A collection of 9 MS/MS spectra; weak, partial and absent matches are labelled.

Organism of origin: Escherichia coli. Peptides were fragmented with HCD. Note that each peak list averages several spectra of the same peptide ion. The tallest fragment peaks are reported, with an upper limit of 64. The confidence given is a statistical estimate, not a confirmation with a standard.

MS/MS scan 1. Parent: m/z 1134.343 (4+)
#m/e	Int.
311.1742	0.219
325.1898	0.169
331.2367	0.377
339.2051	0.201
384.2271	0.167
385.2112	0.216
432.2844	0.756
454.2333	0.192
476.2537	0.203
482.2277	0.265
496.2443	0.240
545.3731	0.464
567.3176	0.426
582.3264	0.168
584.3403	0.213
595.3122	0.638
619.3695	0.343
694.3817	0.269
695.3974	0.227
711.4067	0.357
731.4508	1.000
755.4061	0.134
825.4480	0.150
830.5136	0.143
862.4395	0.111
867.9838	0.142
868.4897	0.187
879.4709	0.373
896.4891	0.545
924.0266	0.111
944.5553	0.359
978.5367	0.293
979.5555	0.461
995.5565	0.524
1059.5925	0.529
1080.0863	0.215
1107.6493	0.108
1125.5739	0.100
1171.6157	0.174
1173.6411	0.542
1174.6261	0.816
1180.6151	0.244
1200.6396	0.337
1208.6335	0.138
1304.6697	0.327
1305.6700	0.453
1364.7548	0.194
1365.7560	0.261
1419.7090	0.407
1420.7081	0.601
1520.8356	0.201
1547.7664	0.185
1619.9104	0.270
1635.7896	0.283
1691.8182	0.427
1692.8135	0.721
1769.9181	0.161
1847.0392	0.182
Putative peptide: VGVENLVNAVPQLKDIAN[+0.9840]VKGEQVVN[+0.9840]IGSQDMNDNVWLTLAK - 50%; VGVENLVNAVPQLKDIANVKGEQVVN[+0.9840]IGSQDMN[+0.9840]DNVWLTLAK - 20%; VGVENLVNAVPQLKDIAN[+0.9840]VKGEQVVNIGSQDMN[+0.9840]DNVWLTLAK - 15%
The doubt is over which residue is modified.
Organism: Escherichia coli
Ion assignments (best match):
y6 731.4508
y4 432.2844
y15 iso1 1692.8135
b6-NH3 595.3122
y12 iso1 1420.7081
b9 896.4891
y10 1173.6411
y9 1059.5925
b10 995.5565
y5 545.3731
b19-NH3++ 979.5555
y11 iso1 1305.6700
y15 1691.8182
y12 1419.7090
y3 331.2367
b9-NH3 879.4709
y8 944.5553
b7 711.4067
b23-NH3++ 1200.6396
y11 1304.6697
b10-NH3 978.5367
b7-NH3 694.3817
b5-NH3 482.2277
b26++ 1365.7560
y32+++ 1180.6151
b4 385.2112
int(PQL) 339.2051
a9 868.4897
y13 1547.7664
int(VPQ) 325.1898
int(PQLKD) 582.3264
int(VNAV) 384.2271
b8 825.4480
y7 830.5136

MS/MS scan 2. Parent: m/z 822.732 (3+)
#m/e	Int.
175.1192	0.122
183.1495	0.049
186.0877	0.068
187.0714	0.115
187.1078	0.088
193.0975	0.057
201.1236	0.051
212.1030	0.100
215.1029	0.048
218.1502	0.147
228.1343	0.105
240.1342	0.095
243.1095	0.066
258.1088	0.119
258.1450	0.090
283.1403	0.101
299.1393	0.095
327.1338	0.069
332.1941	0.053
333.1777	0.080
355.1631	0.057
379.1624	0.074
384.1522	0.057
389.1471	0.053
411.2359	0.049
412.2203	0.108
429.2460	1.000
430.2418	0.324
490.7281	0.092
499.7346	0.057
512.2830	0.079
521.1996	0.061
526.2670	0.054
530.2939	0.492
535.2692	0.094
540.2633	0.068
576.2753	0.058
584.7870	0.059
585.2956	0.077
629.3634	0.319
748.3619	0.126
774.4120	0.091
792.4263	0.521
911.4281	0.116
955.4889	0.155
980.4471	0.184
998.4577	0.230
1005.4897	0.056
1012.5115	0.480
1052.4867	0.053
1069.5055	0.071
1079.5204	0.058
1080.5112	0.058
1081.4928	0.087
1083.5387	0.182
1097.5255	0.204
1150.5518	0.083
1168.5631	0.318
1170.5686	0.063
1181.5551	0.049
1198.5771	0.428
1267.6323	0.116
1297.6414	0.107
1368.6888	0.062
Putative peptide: VKDQN[+0.9840]YYSVAVN[+0.9840]AGYYVTPNAK - 99%
Mods: deamidation on N5 and deamidation on N12
Calculated mass: 2465.1751 Da
Organism: Escherichia coli
Ion assignments:
y4 429.2460
y7 792.4263
y5 530.2939
y9 1012.5115
y11 1198.5771
y4 iso1 430.2418
y6 629.3634
y10 1083.5387
y8 955.4889
y2 218.1502
int(N[+0.9840]A) 187.0714
y4-NH3 412.2203
y12 1297.6414
int(PNA) 283.1403
int(PN) 212.1030
int(SVA-H2O) 240.1342
int(YY-CO) 299.1393
y7-H2O 774.4120
int(SVA) 258.1450
int(SV) 187.1078
b9-NH3 1081.4928
y5-H2O 512.2830
int(YY) 327.1338
int(NA) 186.0877
y13 1368.6888
b10-H2O++ 576.2753
b9-H2O 1080.5112
int(GYY) 384.1522
y3 332.1941
y2-NH3 201.1236
y11-NH3 1181.5551
y4-H2O 411.2359
int(VN[+0.9840]) 215.1029

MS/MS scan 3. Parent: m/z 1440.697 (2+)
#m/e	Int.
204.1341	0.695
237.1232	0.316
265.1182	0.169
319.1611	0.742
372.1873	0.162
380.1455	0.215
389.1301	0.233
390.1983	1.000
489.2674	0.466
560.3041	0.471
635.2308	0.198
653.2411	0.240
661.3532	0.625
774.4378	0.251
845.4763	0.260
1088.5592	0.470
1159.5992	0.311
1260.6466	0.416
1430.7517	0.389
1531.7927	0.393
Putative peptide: TYDSADLNGGNLQTGLTAGGEALTAVAN[+0.9840]GK - 99%
Mods: deamidation on N28
Calculated mass: 2879.3785 Da
Organism: Escherichia coli
Ion assignments:
y4 390.1983
y3 319.1611
y2 204.1341
y7 661.3532
y6 560.3041
y12 1088.5592
y5 489.2674
y14 1260.6466
y17 1531.7927
y16 1430.7517
a2 237.1232
y13 1159.5992
y9 845.4763
y8 774.4378
b6 653.2411
int(DSAD) 389.1301
b3 380.1455
b6-H2O 635.2308
b2 265.1182
y4-H2O 372.1873

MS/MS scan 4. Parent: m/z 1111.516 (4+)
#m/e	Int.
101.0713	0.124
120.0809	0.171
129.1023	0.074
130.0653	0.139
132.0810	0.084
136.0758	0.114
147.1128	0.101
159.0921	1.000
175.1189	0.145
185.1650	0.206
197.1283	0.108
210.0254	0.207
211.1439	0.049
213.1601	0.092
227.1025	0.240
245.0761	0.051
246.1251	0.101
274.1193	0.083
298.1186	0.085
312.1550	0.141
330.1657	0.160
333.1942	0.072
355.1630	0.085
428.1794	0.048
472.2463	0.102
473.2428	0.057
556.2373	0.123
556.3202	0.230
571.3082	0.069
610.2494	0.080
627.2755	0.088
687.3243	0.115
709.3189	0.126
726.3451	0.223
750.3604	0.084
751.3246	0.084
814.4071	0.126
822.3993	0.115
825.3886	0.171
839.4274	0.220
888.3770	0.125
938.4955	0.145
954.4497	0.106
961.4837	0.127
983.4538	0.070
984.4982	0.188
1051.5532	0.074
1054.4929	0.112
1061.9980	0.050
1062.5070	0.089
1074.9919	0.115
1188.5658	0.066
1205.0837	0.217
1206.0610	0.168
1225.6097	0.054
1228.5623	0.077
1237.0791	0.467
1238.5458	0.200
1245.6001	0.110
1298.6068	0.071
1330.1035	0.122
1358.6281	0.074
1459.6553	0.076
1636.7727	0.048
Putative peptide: VLPDN[+0.9840]TQAVIDESSWQWPEVFNWLQTAGNVEHHEM[+15.9949]YR - 45%; VLPDNTQAVIDESSWQWPEVFN[+0.9840]WLQTAGNVEHHEM[+15.9949]YR - 30%; VLPDNTQAVIDESSWQ[+0.9840]WPEVFNWLQTAGNVEHHEM[+15.9949]YR - 10%
The doubt is over which residue is modified.
Organism: Escherichia coli
Ion assignments (best match):
Imm-W 159.0921
y20++ 1237.0791
y20-CH4SO++ 1205.0837
a2 185.1650
Imm-F 120.0809
y1 175.1189
y6 888.3770
Imm-Q 101.0713
y21++ 1330.1035
y5-CH4SO 687.3243
b8-H2O 822.3993
Imm-Y 136.0758
b2 213.1601
y5 751.3246
y20-NH3++ 1228.5623
y12 1459.6553
y11 1358.6281
y19++ 1188.5658
int(PEVF) 473.2428
y30+++ 1225.6097
y14-CH4SO 1636.7727

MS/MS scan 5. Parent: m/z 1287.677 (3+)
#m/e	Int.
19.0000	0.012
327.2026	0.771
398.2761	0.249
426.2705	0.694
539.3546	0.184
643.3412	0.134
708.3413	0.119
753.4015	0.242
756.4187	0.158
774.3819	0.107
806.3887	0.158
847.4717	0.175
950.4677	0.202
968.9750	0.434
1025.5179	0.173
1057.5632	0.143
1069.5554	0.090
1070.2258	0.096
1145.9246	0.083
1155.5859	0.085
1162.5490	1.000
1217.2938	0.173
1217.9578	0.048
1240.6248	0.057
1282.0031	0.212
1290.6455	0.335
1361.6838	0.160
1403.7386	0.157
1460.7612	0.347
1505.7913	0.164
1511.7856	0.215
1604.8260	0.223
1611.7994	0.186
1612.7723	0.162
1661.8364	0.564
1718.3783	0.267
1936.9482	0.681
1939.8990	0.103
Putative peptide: VIN[+0.9840]VIN[+0.9840]GKTDTLLEISVLPLDSYAKPDIEANYQGR - 90%
Mods: deamidation on N3 and deamidation on N6
Calculated mass: 3860.0095 Da
Organism: Escherichia coli
Ion assignments:
y10 1162.5490
y17 1936.9482
y17++ 968.9750
y26++ 1460.7612
y11 1290.6455
p-NH3+++ 1282.0031
y8 950.4677
y14 1611.7994
y18++ 1025.5179
y12 1361.6838
y14++ 806.3887
y6 708.3413

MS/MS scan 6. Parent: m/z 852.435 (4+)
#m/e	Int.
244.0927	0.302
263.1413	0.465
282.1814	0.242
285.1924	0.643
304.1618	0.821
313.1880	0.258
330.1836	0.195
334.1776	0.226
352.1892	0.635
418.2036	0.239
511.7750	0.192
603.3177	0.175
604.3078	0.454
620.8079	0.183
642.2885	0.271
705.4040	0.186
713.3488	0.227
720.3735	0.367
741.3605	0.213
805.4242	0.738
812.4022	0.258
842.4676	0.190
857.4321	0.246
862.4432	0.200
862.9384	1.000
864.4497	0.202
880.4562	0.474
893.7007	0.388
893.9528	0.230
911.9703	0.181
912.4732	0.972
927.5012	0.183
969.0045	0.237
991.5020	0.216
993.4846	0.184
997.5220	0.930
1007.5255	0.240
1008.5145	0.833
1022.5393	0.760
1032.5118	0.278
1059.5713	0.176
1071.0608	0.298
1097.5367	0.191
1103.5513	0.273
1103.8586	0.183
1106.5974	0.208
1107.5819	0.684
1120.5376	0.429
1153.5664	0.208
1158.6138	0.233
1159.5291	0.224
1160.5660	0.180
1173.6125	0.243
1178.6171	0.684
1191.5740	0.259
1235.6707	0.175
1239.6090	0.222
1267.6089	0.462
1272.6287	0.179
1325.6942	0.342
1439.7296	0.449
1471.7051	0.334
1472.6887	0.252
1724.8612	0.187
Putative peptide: VGGVATYRNSNFFGLVDGLNFAVQYLGKN[+0.9840]ER - 99%
Mods: deamidation on N29
Calculated mass: 3405.7106 Da
Organism: Escherichia coli
Ion assignments:
y15++ 862.9384
y16++ 912.4732
y18++ 997.5220
y8 1008.5145
y2 304.1618
y14++ 805.4242
y9 1107.5819
y10 1178.6171
a4 285.1924
y7 880.4562
y5 604.3078
y12 1439.7296
y12++ 720.3735
y11 1325.6942
y19++ 1071.0608
b20-H2O++ 1032.5118
b4 313.1880
y17++ 969.0045
int(YLG) 334.1776
y8-NH3 991.5020
y7-H2O 862.4432
y15 1724.8612

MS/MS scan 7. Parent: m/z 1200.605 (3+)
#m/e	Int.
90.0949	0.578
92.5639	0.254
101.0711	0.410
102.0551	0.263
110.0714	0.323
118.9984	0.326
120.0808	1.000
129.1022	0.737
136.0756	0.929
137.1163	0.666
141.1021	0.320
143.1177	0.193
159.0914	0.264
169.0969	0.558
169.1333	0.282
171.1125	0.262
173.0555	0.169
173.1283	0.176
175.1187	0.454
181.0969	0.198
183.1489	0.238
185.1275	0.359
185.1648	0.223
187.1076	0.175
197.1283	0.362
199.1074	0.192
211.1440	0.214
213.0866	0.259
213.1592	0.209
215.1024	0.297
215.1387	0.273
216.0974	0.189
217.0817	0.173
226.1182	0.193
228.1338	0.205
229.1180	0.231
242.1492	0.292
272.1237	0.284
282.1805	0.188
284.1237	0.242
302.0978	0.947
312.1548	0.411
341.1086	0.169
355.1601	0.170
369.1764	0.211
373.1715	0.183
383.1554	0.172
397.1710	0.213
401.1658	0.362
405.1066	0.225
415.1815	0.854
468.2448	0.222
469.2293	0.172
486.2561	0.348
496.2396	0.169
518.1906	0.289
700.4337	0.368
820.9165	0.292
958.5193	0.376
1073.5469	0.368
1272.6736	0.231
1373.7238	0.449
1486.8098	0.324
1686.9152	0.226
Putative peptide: VN[+0.9840]GELVDACDLIENDAQLSIITAKDEEGLEIIR - 90%
Mods: deamidation on N2
Calculated mass: 3598.7924 Da
Organism: Escherichia coli
Ion assignments:
int(N[+0.9840]GE) 302.0978
int(N[+0.9840]GEL) 415.1815
y1 175.1187
y12 1373.7238
Imm-Q 101.0711
y8 958.5193
y6 700.4337
y9 1073.5469
b4 401.1658
y13 1486.8098
b2 215.1024
b3 272.1237
Imm-E 102.0551
y11 1272.6736
y15 1686.9152
int(DACD) 405.1066
a4 373.1715
a2 187.1076
b4-H2O 383.1554
b5-H2O 496.2396

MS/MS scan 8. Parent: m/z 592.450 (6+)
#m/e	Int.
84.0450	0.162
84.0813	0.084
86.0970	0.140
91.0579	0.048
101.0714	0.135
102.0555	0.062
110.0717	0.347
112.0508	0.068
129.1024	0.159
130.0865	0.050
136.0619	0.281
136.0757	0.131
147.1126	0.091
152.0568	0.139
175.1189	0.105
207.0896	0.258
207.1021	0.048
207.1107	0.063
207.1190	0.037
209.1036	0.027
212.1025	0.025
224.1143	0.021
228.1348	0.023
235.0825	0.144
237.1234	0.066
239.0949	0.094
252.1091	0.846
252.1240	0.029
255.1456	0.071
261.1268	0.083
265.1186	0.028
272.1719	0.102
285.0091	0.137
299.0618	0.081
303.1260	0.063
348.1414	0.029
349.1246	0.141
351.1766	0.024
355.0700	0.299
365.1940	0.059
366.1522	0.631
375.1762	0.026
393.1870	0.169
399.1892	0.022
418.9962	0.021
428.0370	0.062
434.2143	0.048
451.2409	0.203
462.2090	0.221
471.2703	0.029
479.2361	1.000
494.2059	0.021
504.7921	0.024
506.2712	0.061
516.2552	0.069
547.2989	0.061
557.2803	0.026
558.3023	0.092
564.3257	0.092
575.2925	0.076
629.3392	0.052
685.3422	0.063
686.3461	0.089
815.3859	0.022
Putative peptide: VN[+0.9840]HAPAN[+0.9840]AQEHEAARPSPQHQYQPPYASAQPR - 55%
Ion assignments:
Imm-H 110.0717
Imm-E-H2O 84.0450
Imm-Q 101.0714
Imm-Y 136.0757
y1 175.1189
y2 272.1719
y5 558.3023
y2-NH3 255.1456
Imm-E 102.0555
y6 629.3392
y4 471.2703
b4++ 212.1025

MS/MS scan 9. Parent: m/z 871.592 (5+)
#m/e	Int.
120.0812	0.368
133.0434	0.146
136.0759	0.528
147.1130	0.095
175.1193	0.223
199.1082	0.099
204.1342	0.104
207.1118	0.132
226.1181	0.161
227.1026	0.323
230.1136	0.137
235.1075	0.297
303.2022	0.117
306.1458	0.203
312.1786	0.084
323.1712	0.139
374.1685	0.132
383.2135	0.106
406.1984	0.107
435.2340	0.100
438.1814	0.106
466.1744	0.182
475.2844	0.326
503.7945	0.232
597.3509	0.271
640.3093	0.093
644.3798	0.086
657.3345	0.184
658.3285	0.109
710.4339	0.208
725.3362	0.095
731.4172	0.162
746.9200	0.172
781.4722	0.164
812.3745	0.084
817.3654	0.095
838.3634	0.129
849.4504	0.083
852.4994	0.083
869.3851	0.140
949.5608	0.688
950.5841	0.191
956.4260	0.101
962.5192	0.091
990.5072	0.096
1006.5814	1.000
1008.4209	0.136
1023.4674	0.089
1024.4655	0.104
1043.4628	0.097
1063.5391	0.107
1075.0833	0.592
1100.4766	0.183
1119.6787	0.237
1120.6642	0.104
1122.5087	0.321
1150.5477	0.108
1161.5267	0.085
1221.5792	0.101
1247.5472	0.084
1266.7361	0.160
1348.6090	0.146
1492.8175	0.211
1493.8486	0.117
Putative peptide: VSIDTSSLQYENDDLMRPDFN[+0.9840]NDDYAIAC[+57.0215]C[+57.0215]VSPMIVGK - 20%; VSIDTSSLQYEN[+0.9840]DDLMRPDFNNDDYAIAC[+57.0215]C[+57.0215]VSPMIVGK - 20%; VSIDTSSLQYENDDLMRPDFNN[+0.9840]DDYAIAC[+57.0215]C[+57.0215]VSPMIVGK - 20%
The doubt is over which residue is modified.
Ion assignments (best match):
Imm-Y 136.0759
Imm-F 120.0812
y7 731.4172
Imm-C(cam) 133.0434
y3 303.2022
y10 1150.5477
b18-NH3++ 1024.4655
y2 204.1342
y11 1221.5792
y9 990.5072
y1 147.1130
y6 644.3798